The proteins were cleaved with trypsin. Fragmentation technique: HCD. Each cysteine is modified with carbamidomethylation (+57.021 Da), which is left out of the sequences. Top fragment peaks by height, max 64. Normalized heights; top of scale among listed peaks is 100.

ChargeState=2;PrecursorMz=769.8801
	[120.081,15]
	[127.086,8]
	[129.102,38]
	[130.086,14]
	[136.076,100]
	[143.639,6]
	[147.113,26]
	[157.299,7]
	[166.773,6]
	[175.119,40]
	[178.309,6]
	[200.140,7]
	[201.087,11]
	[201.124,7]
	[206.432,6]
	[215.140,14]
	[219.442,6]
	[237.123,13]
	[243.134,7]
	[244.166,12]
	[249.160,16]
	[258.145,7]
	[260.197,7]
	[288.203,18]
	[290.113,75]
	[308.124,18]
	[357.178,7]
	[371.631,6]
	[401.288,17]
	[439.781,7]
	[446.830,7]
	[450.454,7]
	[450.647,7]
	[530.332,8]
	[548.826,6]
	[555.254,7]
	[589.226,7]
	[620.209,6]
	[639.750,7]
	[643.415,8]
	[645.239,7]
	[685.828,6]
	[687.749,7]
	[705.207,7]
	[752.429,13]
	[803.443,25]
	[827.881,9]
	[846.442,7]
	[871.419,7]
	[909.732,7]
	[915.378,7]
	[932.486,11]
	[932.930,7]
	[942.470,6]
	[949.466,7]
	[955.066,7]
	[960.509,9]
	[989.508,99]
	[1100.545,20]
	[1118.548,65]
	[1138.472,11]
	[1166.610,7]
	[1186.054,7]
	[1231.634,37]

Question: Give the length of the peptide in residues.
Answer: The peptide is 12 residues long.

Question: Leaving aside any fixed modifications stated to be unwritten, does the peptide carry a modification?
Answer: Yes - carbamylation on the N-terminus.

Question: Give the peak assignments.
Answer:
Y immonium	136.08
y8	989.51
b2-H2O	290.11
y9	1118.55
y1	175.12
y10	1231.63
y6	803.44
y9-H2O	1100.55
b2	308.12
y2	288.20
y3	401.29
internal LE-CO	215.14
b9	1138.47
y7	932.49
y4	530.33
y5	643.42
internal LE	243.13

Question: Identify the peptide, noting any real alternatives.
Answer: [Carbamyl]-TYLEGECLELLR
Reliability: very strong

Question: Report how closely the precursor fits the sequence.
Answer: +0.7 ppm, based on a calculated m/z of 769.8796.